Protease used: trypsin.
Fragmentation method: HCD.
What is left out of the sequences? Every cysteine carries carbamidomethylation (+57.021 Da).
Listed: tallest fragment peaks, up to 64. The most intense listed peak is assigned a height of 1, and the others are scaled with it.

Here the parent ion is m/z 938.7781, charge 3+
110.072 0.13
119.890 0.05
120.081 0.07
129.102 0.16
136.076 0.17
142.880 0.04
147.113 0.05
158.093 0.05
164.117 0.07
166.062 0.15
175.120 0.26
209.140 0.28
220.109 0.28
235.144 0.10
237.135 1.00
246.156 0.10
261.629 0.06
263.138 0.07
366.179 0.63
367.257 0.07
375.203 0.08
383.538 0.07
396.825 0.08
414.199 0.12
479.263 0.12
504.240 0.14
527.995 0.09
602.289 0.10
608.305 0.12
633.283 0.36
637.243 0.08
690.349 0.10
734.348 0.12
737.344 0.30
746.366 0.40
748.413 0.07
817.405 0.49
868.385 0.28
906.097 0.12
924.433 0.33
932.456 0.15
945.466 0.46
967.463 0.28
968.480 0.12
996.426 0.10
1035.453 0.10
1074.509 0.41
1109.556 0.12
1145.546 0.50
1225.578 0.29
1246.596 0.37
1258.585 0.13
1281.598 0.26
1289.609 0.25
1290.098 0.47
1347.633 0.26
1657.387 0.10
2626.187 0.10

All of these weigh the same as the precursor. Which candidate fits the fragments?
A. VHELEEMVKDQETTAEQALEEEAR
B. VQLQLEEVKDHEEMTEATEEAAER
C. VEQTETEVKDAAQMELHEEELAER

Chosen: A (VHELEEMVKDQETTAEQALEEEAR). Matched b and y ions stand at 22 for A, 2 for B and 3 for C.

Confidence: 0.99
Fragment assignments:
110.07,immonium H
158.09,y1-NH3
175.12,y1
209.14,a2
237.14,b2
246.16,y2
366.18,b3
375.20,y3
479.26,b4
504.24,y4
608.31,b5
633.28,y5
734.35,b12²⁺
737.34,b6
746.37,y6
817.41,y7
868.39,b7
924.43,y16²⁺
945.47,y8
967.46,b8
1074.51,y9
1145.55,y10
1246.60,y11
1289.61,y22²⁺
1347.63,y12